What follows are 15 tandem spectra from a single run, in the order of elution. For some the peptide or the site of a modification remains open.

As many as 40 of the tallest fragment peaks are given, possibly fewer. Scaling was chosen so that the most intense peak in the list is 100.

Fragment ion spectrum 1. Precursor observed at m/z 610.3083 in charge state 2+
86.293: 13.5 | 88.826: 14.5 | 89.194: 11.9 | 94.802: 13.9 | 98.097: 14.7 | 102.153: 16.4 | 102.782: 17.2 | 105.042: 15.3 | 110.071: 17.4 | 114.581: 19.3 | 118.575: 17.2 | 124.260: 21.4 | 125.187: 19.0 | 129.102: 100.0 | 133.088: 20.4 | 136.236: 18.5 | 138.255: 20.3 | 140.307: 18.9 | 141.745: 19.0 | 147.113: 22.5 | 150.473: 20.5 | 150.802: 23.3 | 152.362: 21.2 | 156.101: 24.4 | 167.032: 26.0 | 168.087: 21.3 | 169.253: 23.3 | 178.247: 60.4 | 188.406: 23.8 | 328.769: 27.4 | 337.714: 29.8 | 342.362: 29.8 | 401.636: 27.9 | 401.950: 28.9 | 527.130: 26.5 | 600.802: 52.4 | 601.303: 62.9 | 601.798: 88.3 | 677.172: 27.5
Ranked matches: unassigned

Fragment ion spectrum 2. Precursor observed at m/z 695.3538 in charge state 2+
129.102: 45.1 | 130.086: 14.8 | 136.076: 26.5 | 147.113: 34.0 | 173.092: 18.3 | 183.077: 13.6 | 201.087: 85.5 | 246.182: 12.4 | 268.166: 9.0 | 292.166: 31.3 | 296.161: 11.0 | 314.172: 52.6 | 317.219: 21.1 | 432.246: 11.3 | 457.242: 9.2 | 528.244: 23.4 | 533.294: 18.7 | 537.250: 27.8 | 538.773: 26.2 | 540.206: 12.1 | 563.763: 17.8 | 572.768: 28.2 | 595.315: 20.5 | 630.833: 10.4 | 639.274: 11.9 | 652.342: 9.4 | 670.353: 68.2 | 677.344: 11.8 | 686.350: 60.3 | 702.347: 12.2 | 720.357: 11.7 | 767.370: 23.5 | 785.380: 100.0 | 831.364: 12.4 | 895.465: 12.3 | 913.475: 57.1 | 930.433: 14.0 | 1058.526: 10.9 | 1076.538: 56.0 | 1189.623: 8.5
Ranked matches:
1. LVGWANTDTGEVK | probable, 85%
Ions assigned:
129.102,y1-H2O
130.086,y1-NH3
147.113,y1
246.182,y2
432.246,y4
533.294,y5
686.350,p-H2O++

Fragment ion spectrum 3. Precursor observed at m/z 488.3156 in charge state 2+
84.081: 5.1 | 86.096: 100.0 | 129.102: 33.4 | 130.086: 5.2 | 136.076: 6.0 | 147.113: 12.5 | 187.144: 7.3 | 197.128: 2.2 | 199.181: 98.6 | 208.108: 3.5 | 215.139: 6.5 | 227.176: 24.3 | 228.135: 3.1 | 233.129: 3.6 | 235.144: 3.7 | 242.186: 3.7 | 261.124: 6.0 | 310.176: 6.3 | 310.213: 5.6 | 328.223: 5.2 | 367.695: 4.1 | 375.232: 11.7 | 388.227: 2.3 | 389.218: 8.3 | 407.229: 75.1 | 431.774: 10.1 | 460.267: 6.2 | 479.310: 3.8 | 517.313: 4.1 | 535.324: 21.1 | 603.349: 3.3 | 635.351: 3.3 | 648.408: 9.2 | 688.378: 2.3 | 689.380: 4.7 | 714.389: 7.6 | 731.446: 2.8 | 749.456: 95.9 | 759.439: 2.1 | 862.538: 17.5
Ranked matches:
1. KTLILPYK | unlikely, 25%
Ions assigned:
84.081,imm(K-NH3)
86.096,imm(L/I)
129.102,y1-H2O
130.086,y1-NH3
136.076,imm(Y)
147.113,y1
310.176,y2
310.213,int TLI-H2O
328.223,int TLI
389.218,y3-H2O
407.229,y3
479.310,p-H2O++

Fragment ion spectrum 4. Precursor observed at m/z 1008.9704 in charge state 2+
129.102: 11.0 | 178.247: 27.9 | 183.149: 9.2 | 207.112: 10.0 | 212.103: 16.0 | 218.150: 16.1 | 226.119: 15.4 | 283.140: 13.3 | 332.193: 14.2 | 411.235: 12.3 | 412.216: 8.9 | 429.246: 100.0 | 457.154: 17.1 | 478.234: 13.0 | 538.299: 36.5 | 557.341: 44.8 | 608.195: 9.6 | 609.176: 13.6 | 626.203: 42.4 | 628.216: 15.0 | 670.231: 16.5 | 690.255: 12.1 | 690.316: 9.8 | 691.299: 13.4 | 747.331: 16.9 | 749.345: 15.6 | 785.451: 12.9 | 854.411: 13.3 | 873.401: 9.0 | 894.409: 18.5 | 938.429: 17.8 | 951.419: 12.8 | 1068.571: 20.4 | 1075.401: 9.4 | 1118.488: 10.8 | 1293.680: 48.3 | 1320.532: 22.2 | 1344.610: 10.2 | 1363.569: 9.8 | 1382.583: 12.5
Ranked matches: unidentified

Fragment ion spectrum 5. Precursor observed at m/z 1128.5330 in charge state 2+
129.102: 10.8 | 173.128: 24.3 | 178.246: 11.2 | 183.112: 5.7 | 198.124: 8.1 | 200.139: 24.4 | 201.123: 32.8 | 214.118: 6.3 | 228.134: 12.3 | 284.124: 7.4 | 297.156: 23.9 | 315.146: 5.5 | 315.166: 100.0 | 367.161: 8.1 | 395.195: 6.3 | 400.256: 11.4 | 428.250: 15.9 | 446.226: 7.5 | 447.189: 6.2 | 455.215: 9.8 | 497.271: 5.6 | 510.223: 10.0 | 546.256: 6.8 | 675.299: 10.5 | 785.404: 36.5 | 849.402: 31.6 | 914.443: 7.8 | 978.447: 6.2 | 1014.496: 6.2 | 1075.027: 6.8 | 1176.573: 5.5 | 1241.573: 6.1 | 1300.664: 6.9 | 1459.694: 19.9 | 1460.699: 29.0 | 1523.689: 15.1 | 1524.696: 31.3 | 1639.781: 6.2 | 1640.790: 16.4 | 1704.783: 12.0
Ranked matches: unidentified

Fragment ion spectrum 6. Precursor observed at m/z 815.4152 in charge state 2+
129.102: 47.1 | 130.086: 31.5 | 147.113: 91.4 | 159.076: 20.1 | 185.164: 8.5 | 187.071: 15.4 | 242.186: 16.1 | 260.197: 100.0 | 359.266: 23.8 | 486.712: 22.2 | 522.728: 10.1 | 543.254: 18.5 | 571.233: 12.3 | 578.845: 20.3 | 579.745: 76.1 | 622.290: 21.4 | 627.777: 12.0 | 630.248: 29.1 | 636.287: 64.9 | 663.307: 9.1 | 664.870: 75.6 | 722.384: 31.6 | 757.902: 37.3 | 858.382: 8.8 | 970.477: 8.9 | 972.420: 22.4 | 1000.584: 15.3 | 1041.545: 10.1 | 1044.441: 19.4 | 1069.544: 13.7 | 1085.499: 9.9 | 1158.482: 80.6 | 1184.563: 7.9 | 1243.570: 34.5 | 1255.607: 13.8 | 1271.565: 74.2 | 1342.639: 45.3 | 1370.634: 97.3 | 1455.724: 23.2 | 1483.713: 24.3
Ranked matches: unassigned

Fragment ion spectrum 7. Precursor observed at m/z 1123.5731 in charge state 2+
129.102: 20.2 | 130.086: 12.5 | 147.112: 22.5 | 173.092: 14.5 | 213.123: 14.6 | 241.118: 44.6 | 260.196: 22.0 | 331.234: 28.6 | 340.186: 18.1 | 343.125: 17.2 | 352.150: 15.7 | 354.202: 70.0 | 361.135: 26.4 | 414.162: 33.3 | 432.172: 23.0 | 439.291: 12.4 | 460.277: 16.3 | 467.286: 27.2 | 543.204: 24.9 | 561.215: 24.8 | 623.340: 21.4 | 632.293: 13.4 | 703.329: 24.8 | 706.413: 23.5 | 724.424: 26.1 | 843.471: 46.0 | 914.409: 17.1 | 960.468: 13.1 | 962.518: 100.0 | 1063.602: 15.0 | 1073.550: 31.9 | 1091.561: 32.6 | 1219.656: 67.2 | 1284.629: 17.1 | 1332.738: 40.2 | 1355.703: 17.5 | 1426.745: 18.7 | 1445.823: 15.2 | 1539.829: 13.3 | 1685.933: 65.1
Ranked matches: no peptide assigned

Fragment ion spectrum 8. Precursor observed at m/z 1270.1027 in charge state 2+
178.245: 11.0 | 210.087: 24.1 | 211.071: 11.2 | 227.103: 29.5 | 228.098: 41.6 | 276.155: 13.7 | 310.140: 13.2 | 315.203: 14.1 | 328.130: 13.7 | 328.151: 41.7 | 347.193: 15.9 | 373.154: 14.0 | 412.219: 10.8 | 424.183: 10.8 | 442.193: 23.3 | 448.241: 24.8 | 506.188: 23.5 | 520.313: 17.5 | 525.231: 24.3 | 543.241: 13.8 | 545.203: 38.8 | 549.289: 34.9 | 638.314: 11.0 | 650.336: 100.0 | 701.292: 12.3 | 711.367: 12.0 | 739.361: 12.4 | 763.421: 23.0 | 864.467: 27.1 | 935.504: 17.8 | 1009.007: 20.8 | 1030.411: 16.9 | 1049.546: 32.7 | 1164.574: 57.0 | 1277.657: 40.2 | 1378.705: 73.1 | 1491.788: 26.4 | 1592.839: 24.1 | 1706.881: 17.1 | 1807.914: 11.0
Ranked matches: no reliable match

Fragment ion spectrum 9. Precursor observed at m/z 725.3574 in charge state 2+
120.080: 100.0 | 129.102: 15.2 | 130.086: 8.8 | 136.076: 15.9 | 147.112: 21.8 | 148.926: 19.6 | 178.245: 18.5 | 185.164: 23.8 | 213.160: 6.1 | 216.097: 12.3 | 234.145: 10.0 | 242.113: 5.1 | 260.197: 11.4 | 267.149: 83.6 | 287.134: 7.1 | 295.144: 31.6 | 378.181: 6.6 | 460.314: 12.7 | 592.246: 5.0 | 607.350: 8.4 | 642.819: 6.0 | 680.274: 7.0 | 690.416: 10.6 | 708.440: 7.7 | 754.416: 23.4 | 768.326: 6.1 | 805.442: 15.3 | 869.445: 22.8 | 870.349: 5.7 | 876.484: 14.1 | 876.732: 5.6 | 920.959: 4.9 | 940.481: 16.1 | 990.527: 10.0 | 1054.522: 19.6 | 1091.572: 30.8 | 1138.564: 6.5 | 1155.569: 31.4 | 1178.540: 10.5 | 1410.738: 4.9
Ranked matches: unassigned

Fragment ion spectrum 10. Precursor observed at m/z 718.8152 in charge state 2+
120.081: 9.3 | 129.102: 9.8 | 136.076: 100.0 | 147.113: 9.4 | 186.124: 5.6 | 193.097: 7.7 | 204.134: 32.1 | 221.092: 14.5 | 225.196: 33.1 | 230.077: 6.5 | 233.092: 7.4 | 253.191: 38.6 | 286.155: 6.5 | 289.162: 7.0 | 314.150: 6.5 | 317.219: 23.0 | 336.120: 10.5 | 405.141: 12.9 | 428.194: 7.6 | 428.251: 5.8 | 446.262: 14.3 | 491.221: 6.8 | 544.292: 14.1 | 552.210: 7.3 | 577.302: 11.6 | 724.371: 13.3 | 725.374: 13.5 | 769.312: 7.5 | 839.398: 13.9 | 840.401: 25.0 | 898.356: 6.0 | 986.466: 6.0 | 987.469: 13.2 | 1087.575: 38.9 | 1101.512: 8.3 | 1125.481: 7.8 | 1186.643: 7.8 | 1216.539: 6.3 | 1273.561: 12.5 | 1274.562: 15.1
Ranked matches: no peptide assigned
Some peaks fit a peptide that may have been co-isolated: YGDNFDFMELGK, charge 2, m/z 718.31; its peaks: y1 147.113, y2 204.134, b2 221.092, y3 317.219, b3 336.120, y4 446.262, y5 577.302, y6 724.371, y7 839.398, y8 986.466

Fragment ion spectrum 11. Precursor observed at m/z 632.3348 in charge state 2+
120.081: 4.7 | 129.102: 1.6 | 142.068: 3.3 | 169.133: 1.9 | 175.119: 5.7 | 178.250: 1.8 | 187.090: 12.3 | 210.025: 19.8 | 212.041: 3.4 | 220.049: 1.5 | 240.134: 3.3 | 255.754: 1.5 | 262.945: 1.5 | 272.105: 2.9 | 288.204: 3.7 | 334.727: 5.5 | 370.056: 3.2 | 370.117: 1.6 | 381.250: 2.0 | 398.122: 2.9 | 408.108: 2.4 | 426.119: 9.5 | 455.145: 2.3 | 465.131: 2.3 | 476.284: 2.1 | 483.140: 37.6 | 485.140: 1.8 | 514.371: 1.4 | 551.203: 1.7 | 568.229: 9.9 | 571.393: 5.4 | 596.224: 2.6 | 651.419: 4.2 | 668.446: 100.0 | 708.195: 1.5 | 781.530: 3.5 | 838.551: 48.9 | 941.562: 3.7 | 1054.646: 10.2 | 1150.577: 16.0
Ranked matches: not identified

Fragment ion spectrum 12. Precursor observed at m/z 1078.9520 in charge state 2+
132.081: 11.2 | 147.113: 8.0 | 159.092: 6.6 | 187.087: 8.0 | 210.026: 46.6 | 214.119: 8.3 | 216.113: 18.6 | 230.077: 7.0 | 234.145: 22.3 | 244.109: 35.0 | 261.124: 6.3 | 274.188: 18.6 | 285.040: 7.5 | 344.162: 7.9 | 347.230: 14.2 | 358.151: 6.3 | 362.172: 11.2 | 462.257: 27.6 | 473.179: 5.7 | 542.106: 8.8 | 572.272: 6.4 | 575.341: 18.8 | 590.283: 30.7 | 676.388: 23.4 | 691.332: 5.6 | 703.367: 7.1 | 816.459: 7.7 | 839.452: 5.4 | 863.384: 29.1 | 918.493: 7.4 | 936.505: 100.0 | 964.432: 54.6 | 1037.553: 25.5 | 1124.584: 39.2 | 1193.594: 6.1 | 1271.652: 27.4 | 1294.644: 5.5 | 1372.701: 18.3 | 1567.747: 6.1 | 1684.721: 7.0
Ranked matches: no peptide assigned

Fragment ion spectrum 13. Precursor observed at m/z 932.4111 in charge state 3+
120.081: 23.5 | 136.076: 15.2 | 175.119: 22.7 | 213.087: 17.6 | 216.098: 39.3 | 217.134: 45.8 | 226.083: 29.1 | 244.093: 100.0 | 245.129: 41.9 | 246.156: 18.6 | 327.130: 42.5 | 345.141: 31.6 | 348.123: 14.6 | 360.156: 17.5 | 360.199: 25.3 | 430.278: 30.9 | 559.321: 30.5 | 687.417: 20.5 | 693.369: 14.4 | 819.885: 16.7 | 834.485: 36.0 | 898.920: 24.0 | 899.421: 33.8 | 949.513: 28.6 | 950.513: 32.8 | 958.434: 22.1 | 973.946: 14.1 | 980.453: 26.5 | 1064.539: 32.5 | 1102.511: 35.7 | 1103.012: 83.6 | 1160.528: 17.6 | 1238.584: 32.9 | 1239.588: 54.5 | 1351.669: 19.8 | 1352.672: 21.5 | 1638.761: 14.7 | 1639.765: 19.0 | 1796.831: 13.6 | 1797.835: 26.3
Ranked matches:
1. NETM(ox)DPFYGTGNDIC(cam)DDFKEALAR | probable, 90%
Ions assigned:
120.081,imm(F)
136.076,imm(Y)
175.119,y1
213.087,int DP
216.098,a2
217.134,int PF-CO
226.083,b2-H2O
244.093,b2
245.129,int PF
246.156,y2
327.130,b3-H2O
345.141,b3
360.156,int DPF
430.278,y4
559.321,y5
687.417,y6
834.485,y7
949.513,y8
950.513,y8 isotope
1064.539,y9

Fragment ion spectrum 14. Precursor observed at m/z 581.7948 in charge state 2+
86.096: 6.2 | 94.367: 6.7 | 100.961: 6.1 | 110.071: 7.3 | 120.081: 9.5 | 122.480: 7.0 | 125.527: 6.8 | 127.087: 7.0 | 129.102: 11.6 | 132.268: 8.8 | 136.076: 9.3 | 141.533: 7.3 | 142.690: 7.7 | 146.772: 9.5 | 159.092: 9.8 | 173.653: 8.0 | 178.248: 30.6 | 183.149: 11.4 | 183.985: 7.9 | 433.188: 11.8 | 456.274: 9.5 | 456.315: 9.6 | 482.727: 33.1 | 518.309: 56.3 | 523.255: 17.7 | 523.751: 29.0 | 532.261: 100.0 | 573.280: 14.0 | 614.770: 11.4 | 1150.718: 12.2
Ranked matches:
1. MGTNKVHGYR | unlikely, 30%
Ions assigned:
110.071,imm(H)
136.076,imm(Y)
532.261,b5
573.280,p-NH3++

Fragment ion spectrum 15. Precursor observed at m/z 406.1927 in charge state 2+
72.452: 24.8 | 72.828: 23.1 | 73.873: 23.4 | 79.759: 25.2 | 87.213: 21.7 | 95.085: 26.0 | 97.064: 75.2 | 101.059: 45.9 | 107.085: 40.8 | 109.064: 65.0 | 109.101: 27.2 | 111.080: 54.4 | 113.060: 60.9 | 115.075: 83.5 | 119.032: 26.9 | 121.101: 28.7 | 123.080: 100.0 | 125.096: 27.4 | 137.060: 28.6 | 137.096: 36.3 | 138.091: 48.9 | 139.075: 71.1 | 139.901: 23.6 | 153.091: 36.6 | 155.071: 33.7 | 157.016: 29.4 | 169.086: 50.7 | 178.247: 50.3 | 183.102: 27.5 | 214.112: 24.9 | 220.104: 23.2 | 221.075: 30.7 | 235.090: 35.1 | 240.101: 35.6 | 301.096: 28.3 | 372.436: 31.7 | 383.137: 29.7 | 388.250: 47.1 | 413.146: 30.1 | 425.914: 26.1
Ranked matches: no peptide assigned

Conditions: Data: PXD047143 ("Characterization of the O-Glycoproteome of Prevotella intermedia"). Biological source: Prevotella intermedia ATCC 25611 = DSM 20706. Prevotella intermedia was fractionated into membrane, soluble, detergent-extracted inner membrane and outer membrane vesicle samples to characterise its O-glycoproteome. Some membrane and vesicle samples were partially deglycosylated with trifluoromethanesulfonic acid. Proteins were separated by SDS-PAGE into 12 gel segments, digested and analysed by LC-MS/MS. Experimental condition: strain: ATCC 25611. Protein cleavage by trypsin. The mass spectrometer was Orbitrap Fusion Lumos.